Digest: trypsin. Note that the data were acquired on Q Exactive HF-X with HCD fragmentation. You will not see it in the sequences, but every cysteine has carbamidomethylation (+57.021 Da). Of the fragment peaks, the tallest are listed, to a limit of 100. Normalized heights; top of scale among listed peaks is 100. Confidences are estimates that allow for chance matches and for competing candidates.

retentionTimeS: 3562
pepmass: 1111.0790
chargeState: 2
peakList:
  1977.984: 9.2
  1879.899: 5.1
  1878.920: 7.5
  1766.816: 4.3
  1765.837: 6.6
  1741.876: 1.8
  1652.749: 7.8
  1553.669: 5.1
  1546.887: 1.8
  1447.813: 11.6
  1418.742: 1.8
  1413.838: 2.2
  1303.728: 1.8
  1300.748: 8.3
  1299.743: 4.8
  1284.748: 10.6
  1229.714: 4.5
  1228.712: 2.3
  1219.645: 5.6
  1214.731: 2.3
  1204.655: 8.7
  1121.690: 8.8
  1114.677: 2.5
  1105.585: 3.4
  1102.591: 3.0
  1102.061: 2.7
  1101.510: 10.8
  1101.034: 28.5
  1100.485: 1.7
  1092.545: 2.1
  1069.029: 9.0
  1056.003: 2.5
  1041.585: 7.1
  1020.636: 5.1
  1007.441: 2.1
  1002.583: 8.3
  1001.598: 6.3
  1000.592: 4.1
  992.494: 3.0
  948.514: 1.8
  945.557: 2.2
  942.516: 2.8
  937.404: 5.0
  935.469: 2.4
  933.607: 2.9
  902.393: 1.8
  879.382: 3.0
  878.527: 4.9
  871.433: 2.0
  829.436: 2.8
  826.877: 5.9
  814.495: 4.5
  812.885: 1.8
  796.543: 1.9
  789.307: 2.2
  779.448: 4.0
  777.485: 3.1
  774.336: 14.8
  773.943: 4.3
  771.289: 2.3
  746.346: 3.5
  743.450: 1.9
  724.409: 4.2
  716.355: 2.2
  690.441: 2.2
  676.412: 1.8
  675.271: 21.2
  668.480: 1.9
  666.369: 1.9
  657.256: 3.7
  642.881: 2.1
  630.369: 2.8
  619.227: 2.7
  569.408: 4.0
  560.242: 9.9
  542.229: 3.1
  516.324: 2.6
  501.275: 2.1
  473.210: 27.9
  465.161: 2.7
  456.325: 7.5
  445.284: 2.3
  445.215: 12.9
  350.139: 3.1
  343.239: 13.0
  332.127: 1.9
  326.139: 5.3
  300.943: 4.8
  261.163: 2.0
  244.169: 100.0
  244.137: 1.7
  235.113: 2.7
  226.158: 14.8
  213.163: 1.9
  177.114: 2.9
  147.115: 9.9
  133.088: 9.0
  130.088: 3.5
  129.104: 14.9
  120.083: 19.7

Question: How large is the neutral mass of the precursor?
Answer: Neutral mass: 2220.143 Da; formula: (m/z − 1.00728) × 2.

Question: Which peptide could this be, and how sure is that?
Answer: {"[Gln->pyro-Glu]-QVDFSDVYYTSHQVILVPK": 0.99}

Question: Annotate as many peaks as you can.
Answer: 147.115: y1 | 244.169: y2 | 343.239: y3 | 456.325: y4 | 569.408: y5 | 668.480: y6 | 796.543: y7 | 933.607: y8 | 1020.636: y9 | 1121.690: y10 | 1284.748: y11 | 642.881: y11++ | 1447.813: y12 | 724.409: y12++ | 1546.887: y13 | 773.943: y13++ | 948.514: y16++ | 326.139: b3 | 473.210: b4 | 560.242: b5 | 675.271: b6 | 774.336: b7 | 937.404: b8 | 1553.669: b13 | 1652.749: b14 | 826.877: b14++ | 1765.837: b15 | 1878.920: b16 | 1977.984: b17 | 129.104: y1-H2O | 130.088: y1-NH3 | 226.158: y2-H2O | 542.229: b5-H2O | 657.256: b6-H2O | 445.215: a4 | 746.346: a7 | 1102.061: prec-H2O++ | 213.163: VI internal | 235.113: FS internal | 332.127: DFS-H2O internal | 350.139: DFS internal | 120.083: imm F

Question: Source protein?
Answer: ABC transporter substrate-binding protein (CNY62_03430, A0A291KJL6, Brochothrix thermosphacta), residues 114 to 132 (other genes whose proteins hold it: 1).